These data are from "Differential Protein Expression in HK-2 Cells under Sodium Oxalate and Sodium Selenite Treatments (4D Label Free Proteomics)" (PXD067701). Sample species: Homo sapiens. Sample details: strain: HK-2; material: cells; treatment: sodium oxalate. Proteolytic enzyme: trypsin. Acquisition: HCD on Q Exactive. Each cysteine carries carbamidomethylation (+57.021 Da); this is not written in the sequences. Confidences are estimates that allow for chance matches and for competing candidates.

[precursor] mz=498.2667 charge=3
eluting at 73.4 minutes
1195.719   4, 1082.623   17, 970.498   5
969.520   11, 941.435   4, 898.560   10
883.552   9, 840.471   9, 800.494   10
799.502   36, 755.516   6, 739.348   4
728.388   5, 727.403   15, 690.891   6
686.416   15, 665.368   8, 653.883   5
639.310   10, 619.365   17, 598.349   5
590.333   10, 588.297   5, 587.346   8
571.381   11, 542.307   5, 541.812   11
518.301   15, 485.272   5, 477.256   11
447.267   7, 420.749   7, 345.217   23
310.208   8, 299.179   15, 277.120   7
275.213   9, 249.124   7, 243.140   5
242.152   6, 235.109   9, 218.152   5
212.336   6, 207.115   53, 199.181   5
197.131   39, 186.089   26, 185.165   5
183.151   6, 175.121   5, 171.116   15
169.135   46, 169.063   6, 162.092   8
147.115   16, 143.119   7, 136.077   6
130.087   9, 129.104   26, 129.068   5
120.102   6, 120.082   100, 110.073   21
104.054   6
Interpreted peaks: nothing assigned
Candidate sequences: unassigned
Precursor neutral mass: 1491.778 Da